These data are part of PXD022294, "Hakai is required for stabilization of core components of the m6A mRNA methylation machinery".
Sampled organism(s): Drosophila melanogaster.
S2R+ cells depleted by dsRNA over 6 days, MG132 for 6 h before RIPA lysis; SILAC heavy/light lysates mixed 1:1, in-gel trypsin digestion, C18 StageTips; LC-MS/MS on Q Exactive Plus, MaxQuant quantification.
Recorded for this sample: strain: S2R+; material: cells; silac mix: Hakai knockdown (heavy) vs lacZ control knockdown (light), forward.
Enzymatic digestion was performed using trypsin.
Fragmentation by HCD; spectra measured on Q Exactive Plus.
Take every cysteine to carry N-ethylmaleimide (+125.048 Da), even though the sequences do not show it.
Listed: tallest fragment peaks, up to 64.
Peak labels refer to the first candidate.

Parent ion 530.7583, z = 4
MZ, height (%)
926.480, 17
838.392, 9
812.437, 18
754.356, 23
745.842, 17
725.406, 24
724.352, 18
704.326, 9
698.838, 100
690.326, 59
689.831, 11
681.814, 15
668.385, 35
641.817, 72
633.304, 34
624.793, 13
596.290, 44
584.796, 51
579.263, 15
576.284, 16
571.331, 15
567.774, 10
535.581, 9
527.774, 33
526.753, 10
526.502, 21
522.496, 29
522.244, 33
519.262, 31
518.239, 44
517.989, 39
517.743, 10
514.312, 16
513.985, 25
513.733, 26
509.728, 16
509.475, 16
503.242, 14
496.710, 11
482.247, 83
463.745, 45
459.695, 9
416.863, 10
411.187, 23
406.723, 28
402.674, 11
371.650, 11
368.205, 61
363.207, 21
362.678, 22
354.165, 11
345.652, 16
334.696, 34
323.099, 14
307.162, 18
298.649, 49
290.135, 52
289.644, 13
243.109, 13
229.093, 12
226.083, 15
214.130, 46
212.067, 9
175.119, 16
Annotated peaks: y13(2+) = 698.838, b5 = 482.247, y12(2+) = 641.817, b4 = 368.205, y13-NH3(2+) = 690.326, b6-NH3(2+) = 290.135, y11(2+) = 584.796, b6(2+) = 298.649, b2 = 214.130, y9(2+) = 463.745, b6 = 596.290, y6 = 668.385, y12-NH3(2+) = 633.304, y6(2+) = 334.696, y10(2+) = 527.774, y10-NH3(2+) = 519.262, y8(2+) = 406.723, y7 = 725.406, b8-NH3(2+) = 411.187, y14-NH3(2+) = 754.356, b7(2+) = 362.678, y7(2+) = 363.207, precursor-NH3(4+) = 526.502, b7 = 724.352, y8 = 812.437, y9 = 926.480, y4 = 514.312, y1 = 175.119, y11-NH3(2+) = 576.284, b6-NH3 = 579.263, y5 = 571.331, b6-H2O(2+) = 289.644, internal NQ = 243.109, internal NN = 229.093, y13-H2O(2+) = 689.831, b7-NH3(2+) = 354.165, precursor-NH3(4+) isotope = 526.753, b8 = 838.392
Putative peptide: RGPGNNQNNNQNSGPGPNKR [99%]
Modified residues: none
Calculated monoisotopic mass: 2119.0016 Da
Cleavages seen: 15 of 19
From protein: LD07162p (vig, Q9V426)
Measured neutral mass: 2119.004 Da
Order taken from the database: R1-G2, P3-G4, P17-K19